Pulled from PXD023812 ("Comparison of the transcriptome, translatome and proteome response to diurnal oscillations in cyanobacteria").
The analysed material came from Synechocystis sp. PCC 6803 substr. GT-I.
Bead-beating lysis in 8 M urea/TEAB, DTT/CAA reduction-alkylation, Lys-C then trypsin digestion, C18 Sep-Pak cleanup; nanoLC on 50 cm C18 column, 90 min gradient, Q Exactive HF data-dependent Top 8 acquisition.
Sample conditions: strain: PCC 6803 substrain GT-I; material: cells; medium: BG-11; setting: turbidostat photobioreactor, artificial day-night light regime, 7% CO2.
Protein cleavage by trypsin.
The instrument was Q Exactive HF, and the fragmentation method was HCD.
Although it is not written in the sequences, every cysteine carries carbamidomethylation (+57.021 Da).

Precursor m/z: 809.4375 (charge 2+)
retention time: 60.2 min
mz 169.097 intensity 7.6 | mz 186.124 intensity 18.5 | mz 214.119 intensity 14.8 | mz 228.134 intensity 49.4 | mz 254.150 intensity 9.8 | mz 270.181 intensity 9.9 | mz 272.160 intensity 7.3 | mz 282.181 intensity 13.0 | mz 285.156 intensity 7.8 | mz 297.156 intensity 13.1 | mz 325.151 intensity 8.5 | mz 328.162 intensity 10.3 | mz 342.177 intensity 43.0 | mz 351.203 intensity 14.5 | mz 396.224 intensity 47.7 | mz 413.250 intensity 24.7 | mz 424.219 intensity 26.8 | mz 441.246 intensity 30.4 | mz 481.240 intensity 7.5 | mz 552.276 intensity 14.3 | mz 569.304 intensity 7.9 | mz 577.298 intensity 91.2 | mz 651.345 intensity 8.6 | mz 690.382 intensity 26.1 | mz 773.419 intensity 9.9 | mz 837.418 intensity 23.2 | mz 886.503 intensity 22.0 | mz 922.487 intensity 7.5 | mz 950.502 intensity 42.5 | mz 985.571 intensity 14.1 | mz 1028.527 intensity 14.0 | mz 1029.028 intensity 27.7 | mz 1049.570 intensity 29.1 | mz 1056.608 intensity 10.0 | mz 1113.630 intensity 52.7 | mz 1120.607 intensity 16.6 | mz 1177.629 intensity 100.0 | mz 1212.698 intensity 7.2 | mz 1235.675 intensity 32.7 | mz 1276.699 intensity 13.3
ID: GGLNVGAVLM[Oxidation]LPEGFK [0.99]
Modifications: oxidation on M10 | Molecular formula: C73H120N18O21S | Precursor error: +0.5 ppm | Bonds covered: 10 of 15 | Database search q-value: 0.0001 | Source protein: Cytochrome f (petA, P26287) | Position in protein: 112-127 | Taxon: Synechocystis sp. | Residues whose order the peaks leave open: G1-L3, P12-E13, G14-K16
Fragment ions: {"351.203": "y3", "577.298": "y5", "690.382": "y6", "837.418": "y7", "950.502": "y8", "1049.570": "y9", "1120.607": "y10", "1177.629": "y11", "1276.699": "y12", "228.134": "b3", "342.177": "b4", "441.246": "b5", "569.304": "b7", "773.419": "y7-CH4SO", "886.503": "y8-CH4SO", "985.571": "y9-CH4SO", "1056.608": "y10-CH4SO", "1113.630": "y11-CH4SO", "1212.698": "y12-CH4SO", "325.151": "b4-NH3", "424.219": "b5-NH3", "481.240": "b6-NH3", "552.276": "b7-NH3", "651.345": "b8-NH3", "413.250": "a5", "186.124": "int(NV-CO)", "214.119": "int(NV)", "285.156": "int(GLN)"}